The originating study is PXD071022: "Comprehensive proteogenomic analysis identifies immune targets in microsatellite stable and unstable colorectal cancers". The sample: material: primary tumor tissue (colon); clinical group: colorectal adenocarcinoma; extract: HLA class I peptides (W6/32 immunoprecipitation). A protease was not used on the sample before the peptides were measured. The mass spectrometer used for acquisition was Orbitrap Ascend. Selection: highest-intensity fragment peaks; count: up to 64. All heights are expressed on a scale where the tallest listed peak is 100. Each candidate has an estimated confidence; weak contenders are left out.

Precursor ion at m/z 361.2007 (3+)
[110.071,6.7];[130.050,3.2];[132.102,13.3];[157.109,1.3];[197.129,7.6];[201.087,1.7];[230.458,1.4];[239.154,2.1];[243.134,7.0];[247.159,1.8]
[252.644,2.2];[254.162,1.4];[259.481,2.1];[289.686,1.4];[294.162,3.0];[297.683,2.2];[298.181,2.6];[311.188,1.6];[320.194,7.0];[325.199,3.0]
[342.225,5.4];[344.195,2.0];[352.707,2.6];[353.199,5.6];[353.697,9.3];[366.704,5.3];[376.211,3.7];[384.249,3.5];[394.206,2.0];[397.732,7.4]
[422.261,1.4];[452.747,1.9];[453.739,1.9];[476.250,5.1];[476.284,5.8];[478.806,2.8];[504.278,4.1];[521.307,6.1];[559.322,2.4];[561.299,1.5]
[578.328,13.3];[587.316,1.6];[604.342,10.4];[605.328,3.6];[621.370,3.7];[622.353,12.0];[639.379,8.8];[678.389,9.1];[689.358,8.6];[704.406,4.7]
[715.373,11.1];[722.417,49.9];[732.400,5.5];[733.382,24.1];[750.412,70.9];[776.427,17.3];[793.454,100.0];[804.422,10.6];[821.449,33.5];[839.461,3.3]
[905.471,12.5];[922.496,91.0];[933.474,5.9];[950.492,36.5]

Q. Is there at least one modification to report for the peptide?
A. The answer is no.

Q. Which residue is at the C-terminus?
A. It is leucine or isoleucine (L/I).

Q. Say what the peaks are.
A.
y1 +L: 132.10
b3 +RAR: 384.25
b4 +H: 521.31
b5 +T: 622.35
b6 +Q: 750.41
b7 +A: 821.45
b8 +E: 950.49
y2-H2O: 243.13
b4-NH3: 504.28
b4-NH3(2+): 252.64
b5-H2O: 604.34
b5-NH3: 605.33
b6-H2O: 732.40
b6-NH3: 733.38
b6-H2O(2+): 366.70
b7-NH3: 804.42
b8-NH3: 933.47
a6: 722.42
a7: 793.45
a8: 922.50
imm(H): 110.07

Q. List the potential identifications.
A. RARHTQAEL
Probability correct: 0.99

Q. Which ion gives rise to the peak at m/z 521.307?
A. The ion b4 accounts for m/z 521.307: the first 4 residues (RARH), charge 1+.